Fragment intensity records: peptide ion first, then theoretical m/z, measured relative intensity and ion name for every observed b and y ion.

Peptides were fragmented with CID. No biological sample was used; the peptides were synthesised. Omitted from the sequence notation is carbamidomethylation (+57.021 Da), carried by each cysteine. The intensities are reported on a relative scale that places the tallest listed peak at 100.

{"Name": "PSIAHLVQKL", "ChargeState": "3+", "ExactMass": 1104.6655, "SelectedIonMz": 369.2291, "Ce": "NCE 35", "masses": [504.814, 359.716, 487.324, 461.298, 506.272, 253.640, 310.182, 388.255, 404.756, 132.102, 185.092, 600.408, 260.197, 300.708, 423.745, 298.176, 846.483], "heights": [100, 86, 50, 45, 45, 36, 36, 18, 18, 14, 14, 14, 9, 9, 9, 5, 5], "ion": ["y9++", "b7++", "y4", "y8++", "b5", "b5++", "b6++", "y3", "y7++", "y1", "b2", "y5", "y2", "y5++", "b8++", "b3", "b8"]}

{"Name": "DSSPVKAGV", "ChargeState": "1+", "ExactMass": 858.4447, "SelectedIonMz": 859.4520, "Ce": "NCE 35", "masses": [685.352, 744.425, 570.361, 374.240, 742.373, 486.219, 657.393, 614.314, 387.151, 473.308], "heights": [100, 72, 59, 26, 24, 23, 19, 14, 4, 2], "ion": ["b7", "y8", "y6", "y4", "b8", "b5", "y7", "b6", "b4", "y5"]}

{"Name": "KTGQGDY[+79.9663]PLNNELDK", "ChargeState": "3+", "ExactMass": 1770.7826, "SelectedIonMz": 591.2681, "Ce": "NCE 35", "masses": [732.352, 472.251, 830.308, 520.726, 464.184, 813.346, 618.309, 577.748, 415.230, 366.680, 942.489, 699.290, 755.832, 504.266, 845.436, 1040.445, 375.224, 262.140, 415.658, 634.769, 679.287, 771.827, 743.317, 822.351, 230.150, 287.171, 650.776], "heights": [100, 93, 56, 41, 34, 28, 26, 23, 16, 14, 13, 12, 11, 10, 10, 9, 8, 7, 7, 7, 7, 3, 2, 2, 1, 1, 1], "ion": ["y6", "b5", "b7", "b9++", "b8++", "b14++", "y5", "b10++", "b4", "y6++", "y8", "b12++", "b13++", "y4", "y7", "b9", "y3", "y2", "b7++", "b11++", "y11++", "y13++", "y12++", "y14++", "b2", "b3", "y10++"]}

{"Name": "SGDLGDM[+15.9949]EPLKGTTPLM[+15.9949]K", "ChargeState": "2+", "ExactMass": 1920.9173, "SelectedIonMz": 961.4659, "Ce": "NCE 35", "masses": [831.926, 1101.634, 689.359, 763.402, 1418.647, 504.285, 775.384, 821.298, 1159.530, 1377.712, 545.220, 814.895, 888.413, 891.497, 1031.435, 758.353, 889.439, 1230.676, 1317.599], "heights": [100, 44, 38, 38, 38, 25, 19, 19, 19, 19, 12, 12, 12, 12, 12, 6, 6, 6, 6], "ion": ["y15++", "y10", "y12++", "y7", "b14", "y4", "y14++", "b8", "b11", "y12", "b6", "b16++", "b17++", "y8", "b10", "b15++", "y16++", "y11", "b13"]}

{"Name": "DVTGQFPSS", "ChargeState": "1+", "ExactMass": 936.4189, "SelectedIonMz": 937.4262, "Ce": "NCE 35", "masses": [437.203, 501.230, 723.331, 622.283, 565.262, 316.150, 373.172], "heights": [100, 26, 22, 7, 3, 2, 2], "ion": ["y4", "b5", "y7", "y6", "y5", "b3", "b4"]}

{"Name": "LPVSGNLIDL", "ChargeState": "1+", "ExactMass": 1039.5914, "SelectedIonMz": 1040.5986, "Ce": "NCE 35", "masses": [909.504, 794.477, 681.393, 568.309, 927.515, 731.393, 830.462, 454.266, 397.245, 310.213, 473.297], "heights": [100, 51, 41, 24, 17, 7, 7, 4, 3, 2, 1], "ion": ["b9", "b8", "b7", "b6", "y9", "y7", "y8", "b5", "b4", "b3", "y4"]}

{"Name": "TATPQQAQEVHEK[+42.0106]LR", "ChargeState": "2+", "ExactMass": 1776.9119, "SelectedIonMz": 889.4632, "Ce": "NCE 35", "masses": [752.897, 803.421, 724.410, 1151.617, 1080.580, 587.351, 823.478, 952.521, 1279.675, 1191.575, 458.309, 1320.618, 1504.787, 1603.807, 640.341, 1054.516, 698.347, 704.371, 838.939, 955.448, 1407.734, 1490.723], "heights": [100, 29, 17, 12, 11, 8, 8, 7, 7, 5, 4, 4, 3, 3, 2, 2, 1, 1, 1, 1, 1, 1], "ion": ["y12++", "y13++", "y5", "y9", "y8", "y4", "y6", "y7", "y10", "b11", "y3", "b12", "y12", "b14", "y10++", "b10", "b7", "y11++", "y14++", "b9", "y11", "b13"]}

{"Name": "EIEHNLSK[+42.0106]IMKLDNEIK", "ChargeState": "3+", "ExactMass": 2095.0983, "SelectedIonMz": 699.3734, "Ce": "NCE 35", "masses": [680.879, 918.962, 927.493, 794.442, 862.972, 975.504, 553.796, 260.197, 731.393, 618.309, 683.363, 503.282, 797.419, 619.316, 737.421, 859.488, 990.529, 497.254, 552.310, 430.248, 623.278, 637.363, 854.440, 509.235, 993.500, 1106.584, 736.362, 823.394, 1237.625, 739.905, 1103.613, 243.134, 412.201, 495.768, 984.035, 312.143, 372.177, 389.239, 366.200], "heights": [100, 49, 31, 30, 28, 27, 26, 23, 23, 22, 20, 19, 18, 15, 15, 14, 13, 11, 11, 10, 9, 8, 8, 7, 7, 7, 6, 6, 6, 5, 5, 4, 4, 4, 4, 3, 3, 3, 2], "ion": ["y11++", "b15++", "y15++", "y13++", "y14++", "b16++", "b9++", "y2", "y6", "y5", "b11++", "y4", "b13++", "b10++", "y12++", "y7", "y8", "b8++", "y9++", "y7++", "b5", "y10++", "b14++", "b4", "b8", "b9", "b6", "b7", "b10", "b12++", "y9", "b2", "b7++", "y8++", "y16++", "b5++", "b3", "y3", "y6++"]}

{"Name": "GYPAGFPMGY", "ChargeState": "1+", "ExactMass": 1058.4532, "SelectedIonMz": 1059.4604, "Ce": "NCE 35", "masses": [839.376, 467.196, 593.272, 878.387, 821.365, 614.264, 671.286, 690.325, 370.143], "heights": [100, 51, 24, 13, 12, 6, 5, 2, 1], "ion": ["y8", "y4", "b6", "b9", "b8", "y5", "y6", "b7", "y3"]}

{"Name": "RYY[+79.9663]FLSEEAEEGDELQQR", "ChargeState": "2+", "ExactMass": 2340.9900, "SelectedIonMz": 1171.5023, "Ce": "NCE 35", "masses": [673.363, 1669.642, 845.411, 1497.593, 974.454, 1368.551, 1303.576, 1039.428, 544.320, 823.354, 1239.508, 1519.651, 1103.496, 1798.684, 956.388, 1432.619, 788.390, 1554.615, 1911.768, 1632.735, 710.270, 431.236, 1011.920, 1779.803, 563.201, 910.386, 1093.452, 1174.533, 684.779, 899.846, 1084.446], "heights": [100, 79, 54, 43, 41, 38, 32, 28, 25, 24, 23, 23, 22, 14, 11, 10, 9, 9, 9, 8, 7, 5, 5, 5, 4, 4, 3, 3, 2, 2, 2], "ion": ["y5", "b13", "y7", "b11", "y8", "b10", "y11", "b7", "y4", "b5", "b9", "y13", "y9", "b14", "b15++", "y12", "y6", "b12", "b15", "y14", "b4", "y3", "y16++", "y15", "b3", "b6", "y17++", "y10", "b10++", "b14++", "b17++"]}

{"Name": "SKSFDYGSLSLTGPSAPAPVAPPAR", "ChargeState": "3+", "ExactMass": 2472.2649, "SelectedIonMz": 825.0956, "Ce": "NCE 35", "masses": [875.510, 799.888, 707.420, 440.262, 1017.513, 883.933, 438.259, 565.262, 594.330, 354.214, 511.299, 801.454, 1130.632, 1343.648, 785.346, 946.547, 981.994, 1185.579, 1286.626, 1598.770, 644.854, 778.457, 985.463, 701.396, 744.912, 955.013, 1187.653, 1288.701, 610.367, 672.328, 728.325, 873.481, 1072.495, 643.817, 720.854, 764.370, 848.415, 872.378], "heights": [100, 40, 24, 16, 16, 11, 10, 9, 9, 8, 8, 8, 7, 6, 5, 5, 5, 5, 5, 5, 4, 4, 4, 3, 3, 3, 3, 3, 2, 2, 2, 2, 2, 1, 1, 1, 1, 1], "ion": ["y9", "b16++", "y7", "y4", "b21++", "b18++", "y9++", "b5", "y13++", "y7++", "y5", "y17++", "y12", "b13", "b7", "y10", "b20++", "b11", "b12", "b16", "y14++", "y8", "b9", "y15++", "y16++", "y20++", "y13", "y14", "y6", "b13++", "b6", "y19++", "b10", "b12++", "b14++", "b15++", "b17++", "b8"]}

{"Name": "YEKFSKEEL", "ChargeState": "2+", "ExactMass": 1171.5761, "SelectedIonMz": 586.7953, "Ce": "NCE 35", "masses": [752.383, 440.742, 880.477, 521.248, 568.277, 605.314, 293.113, 783.404, 912.446, 518.282, 505.264, 421.208, 655.309, 456.727, 1009.520, 1041.489, 390.187, 261.145, 392.205], "heights": [100, 93, 84, 79, 49, 46, 37, 21, 19, 15, 14, 13, 13, 7, 6, 6, 3, 2, 2], "ion": ["y6", "y7++", "y7", "b8++", "b4", "y5", "b2", "b6", "b7", "y4", "y8++", "b3", "b5", "b7++", "y8", "b8", "y3", "y2", "b6++"]}

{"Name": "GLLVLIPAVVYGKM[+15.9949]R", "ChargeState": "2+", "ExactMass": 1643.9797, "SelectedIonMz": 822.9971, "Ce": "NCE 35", "masses": [1036.561, 496.349, 1149.645, 609.433, 383.265, 1262.729, 284.197, 518.784, 575.326, 631.868, 681.402, 769.403, 670.334, 507.271, 737.944, 868.471, 939.508], "heights": [100, 20, 15, 13, 8, 8, 5, 5, 4, 4, 4, 4, 3, 2, 2, 2, 2], "ion": ["y9", "b5", "y10", "b6", "b4", "y11", "b3", "y9++", "y10++", "y11++", "y12++", "y6", "y5", "y4", "y13++", "y7", "y8"]}